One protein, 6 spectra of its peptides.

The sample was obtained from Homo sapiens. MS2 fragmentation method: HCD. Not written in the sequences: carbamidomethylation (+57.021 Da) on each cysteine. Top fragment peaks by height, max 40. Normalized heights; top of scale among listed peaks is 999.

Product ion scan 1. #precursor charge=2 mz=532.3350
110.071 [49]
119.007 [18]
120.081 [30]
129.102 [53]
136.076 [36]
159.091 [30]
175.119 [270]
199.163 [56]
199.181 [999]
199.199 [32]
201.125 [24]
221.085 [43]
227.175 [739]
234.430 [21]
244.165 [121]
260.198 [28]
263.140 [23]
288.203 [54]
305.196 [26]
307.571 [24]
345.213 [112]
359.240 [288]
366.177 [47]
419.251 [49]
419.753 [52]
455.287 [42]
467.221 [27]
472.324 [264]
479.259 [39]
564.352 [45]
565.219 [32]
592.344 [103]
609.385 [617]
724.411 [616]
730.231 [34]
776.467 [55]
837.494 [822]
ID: LLIDHLALR - secure
Peak annotations:
imm. H: 110.071
y1+: 175.119
a2+: 199.181
b2+: 227.175
y2+: 288.203
y5++: 305.196
y3+: 359.240
int(IDH): 366.177
y7++: 419.251
y7++ 13C: 419.753
b4+: 455.287
y4+: 472.324
int(LIDH): 479.259
a5+: 564.352
b5+: 592.344
y5+: 609.385
y6+: 724.411
b7+: 776.467
y7+: 837.494

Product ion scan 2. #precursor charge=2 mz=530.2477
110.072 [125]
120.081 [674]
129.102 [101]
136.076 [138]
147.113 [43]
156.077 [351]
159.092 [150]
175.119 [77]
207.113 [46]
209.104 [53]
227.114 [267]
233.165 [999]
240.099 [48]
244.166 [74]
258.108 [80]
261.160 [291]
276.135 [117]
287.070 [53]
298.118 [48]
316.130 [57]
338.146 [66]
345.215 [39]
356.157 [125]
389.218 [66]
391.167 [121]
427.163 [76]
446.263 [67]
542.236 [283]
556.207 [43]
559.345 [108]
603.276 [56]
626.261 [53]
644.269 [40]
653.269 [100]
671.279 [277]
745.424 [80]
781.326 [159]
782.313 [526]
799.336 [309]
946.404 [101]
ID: LFQEWEAH - secure
Peak annotations:
imm. H: 110.072
imm. F: 120.081
y1+: 156.077
imm. W: 159.092
y2-H2O+: 209.104
y2+: 227.114
a2+: 233.165
int(QE-H2O): 240.099
int(QE): 258.108
b2+: 261.160
int(FQ): 276.135
int(EW-H2O): 298.118
int(EW): 316.130
y3-H2O+: 338.146
y3+: 356.157
b3+: 389.218
y6-H2O++: 391.167
y4+: 542.236
y5-H2O+: 653.269
y5+: 671.279
y6-H2O+: 781.326
y6-NH3+: 782.313
y6+: 799.336
y7+: 946.404

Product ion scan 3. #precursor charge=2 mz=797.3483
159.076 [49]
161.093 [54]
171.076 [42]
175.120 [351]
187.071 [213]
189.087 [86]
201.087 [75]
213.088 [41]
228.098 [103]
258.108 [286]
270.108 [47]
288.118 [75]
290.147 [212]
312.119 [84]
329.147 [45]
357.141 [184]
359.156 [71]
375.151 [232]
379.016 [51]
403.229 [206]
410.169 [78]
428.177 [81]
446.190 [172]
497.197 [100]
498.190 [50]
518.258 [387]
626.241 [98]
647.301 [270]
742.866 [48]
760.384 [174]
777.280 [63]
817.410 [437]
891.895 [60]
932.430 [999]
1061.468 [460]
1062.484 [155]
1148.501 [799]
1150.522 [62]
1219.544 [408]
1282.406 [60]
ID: STGEASEN[Deamidated]GLEDIDR - secure
Peak annotations:
int(TG): 159.076
a2+: 161.093
b2-H2O+: 171.076
y1+: 175.120
int(GE): 187.071
b2+: 189.087
int(EA): 201.087
b3-H2O+: 228.098
int(GEA): 258.108
int(TGE-H2O): 270.108
int(TGE): 288.118
y2+: 290.147
b4-H2O+: 357.141
int(TGEA): 359.156
b4+: 375.151
y3+: 403.229
b5-H2O+: 428.177
b5+: 446.190
y4+: 518.258
y5+: 647.301
y6+: 760.384
b8+: 777.280
y7+: 817.410
y8+: 932.430
y9+: 1061.468
y10+: 1148.501
y11+: 1219.544

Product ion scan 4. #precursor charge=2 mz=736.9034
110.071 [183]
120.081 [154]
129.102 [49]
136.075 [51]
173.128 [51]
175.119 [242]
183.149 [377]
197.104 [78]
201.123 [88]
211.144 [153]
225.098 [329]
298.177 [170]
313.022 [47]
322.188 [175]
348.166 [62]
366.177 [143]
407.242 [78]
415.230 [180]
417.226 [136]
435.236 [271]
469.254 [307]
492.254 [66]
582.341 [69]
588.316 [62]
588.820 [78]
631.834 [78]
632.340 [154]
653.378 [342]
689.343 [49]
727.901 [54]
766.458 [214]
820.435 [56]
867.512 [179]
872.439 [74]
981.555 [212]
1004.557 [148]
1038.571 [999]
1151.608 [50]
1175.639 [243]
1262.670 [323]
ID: PISHGNTIALFFR - secure
Peak annotations:
imm. H: 110.071
imm. F: 120.081
int(IS-CO): 173.128
y1+: 175.119
a2+: 183.149
int(SH-CO): 197.104
int(IS): 201.123
b2+: 211.144
int(SH): 225.098
b3+: 298.177
y2+: 322.188
a4+: 407.242
b4-H2O+: 417.226
b4+: 435.236
y3+: 469.254
b5+: 492.254
y4+: 582.341
y10++: 588.316
y10++ 13C: 588.820
y11++: 631.834
y5+: 653.378
b7-H2O+: 689.343
p-H2O++: 727.901
y6+: 766.458
b8+: 820.435
y7+: 867.512
y8+: 981.555
b10+: 1004.557
y9+: 1038.571
b11+: 1151.608
y10+: 1175.639
y11+: 1262.670

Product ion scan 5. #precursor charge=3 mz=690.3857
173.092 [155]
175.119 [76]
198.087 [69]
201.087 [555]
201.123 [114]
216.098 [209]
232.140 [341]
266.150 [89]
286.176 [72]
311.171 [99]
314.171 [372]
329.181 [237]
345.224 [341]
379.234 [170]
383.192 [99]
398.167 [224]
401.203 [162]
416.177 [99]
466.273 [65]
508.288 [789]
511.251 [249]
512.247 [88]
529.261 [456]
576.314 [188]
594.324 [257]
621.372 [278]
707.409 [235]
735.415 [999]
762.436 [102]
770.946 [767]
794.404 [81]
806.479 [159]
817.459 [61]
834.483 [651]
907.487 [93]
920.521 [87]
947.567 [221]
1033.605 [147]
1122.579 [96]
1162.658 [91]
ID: AEISQPPALSQLVNLYLGR - secure
Peak annotations:
a2+: 173.092
y1+: 175.119
int(SQ-H2O): 198.087
b2+: 201.087
int(IS): 201.123
int(SQ): 216.098
y2+: 232.140
int(PPA): 266.150
a3+: 286.176
int(ISQ-H2O): 311.171
b3+: 314.171
int(ISQ): 329.181
y3+: 345.224
int(PPAL): 379.234
b4-H2O+: 383.192
b4+: 401.203
y4+: 508.288
b5-H2O+: 511.251
b5+: 529.261
int(PPALSQ): 594.324
y5+: 621.372
y6+: 735.415
y14-NH3++: 762.436
y14++: 770.946
b8+: 794.404
y7-NH3+: 817.459
y7+: 834.483
b9+: 907.487
y8+: 947.567
b11+: 1122.579
y10+: 1162.658

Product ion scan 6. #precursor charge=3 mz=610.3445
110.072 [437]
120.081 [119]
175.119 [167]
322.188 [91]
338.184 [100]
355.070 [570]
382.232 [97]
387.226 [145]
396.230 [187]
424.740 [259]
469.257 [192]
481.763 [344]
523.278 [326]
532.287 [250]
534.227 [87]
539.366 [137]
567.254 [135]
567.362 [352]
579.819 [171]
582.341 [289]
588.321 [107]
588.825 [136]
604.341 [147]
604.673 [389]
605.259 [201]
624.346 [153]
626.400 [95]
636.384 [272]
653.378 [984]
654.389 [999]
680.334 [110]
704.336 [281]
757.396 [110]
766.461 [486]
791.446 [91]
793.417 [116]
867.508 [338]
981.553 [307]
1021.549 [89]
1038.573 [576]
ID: RLSPISHGNTIALFFR - secure
Peak annotations:
imm. H: 110.072
imm. F: 120.081
y1+: 175.119
y2+: 322.188
int(ISH): 338.184
b7-H2O++: 387.226
b7++: 396.230
b8++: 424.740
y3+: 469.257
b9++: 481.763
b10-H2O++: 523.278
b10++: 532.287
a5+: 539.366
b5+: 567.362
b11-H2O++: 579.819
y4+: 582.341
y10++: 588.321
b11++: 588.825
p-H2O+++: 604.341
p-NH3+++: 604.673
b12++: 624.346
a6+: 626.400
b6-H2O+: 636.384
y5+: 653.378
b6+: 654.389
y6+: 766.461
b7+: 791.446
y7+: 867.508
y8+: 981.553
y9-NH3+: 1021.549
y9+: 1038.573

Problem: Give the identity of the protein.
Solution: Ribosome quality control complex subunit TCF25 (TCF25, Q9BQ70).

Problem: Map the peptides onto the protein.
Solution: STGEASENGLEDIDR (138-152), LLIDHLALR (384-392), LFQEWEAH (402-409), AEISQPPALSQLVNLYLGR (487-505), RLSPISHGNTIALFFR (600-615), PISHGNTIALFFR (603-615).

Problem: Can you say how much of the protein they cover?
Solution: Sequence coverage is 10% (67 of 676 residues).